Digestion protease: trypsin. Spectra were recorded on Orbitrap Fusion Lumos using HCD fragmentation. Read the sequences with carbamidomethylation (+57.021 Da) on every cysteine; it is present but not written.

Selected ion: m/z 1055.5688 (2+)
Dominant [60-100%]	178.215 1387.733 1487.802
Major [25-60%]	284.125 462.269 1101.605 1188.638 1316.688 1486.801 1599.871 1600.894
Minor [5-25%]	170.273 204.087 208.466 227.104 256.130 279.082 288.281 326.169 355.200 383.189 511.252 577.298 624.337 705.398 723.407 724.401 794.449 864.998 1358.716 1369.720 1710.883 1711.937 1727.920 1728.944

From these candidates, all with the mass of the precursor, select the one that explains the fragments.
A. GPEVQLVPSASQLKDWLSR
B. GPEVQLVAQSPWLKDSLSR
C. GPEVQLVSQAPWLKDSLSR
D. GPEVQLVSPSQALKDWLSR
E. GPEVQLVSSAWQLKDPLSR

Which one? B, GPEVQLVAQSPWLKDSLSR.

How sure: near certain
Peak assignments: internal-PE at 227.104; a3 at 256.130; b3 at 284.125; internal-PEV at 326.169; a4 at 355.200; b4 at 383.189; y4 at 462.269; b5 at 511.252; y5 at 577.298; b6 at 624.337; y6 at 705.398; b7 at 723.407; b8 at 794.449; y9 at 1101.605; y10 at 1188.638; y11 at 1316.688; y12-18 at 1369.720; y12 at 1387.733; y13 at 1486.801; y13 isotope at 1487.802; y14 at 1599.871; y15-17 at 1710.883; y15 at 1727.920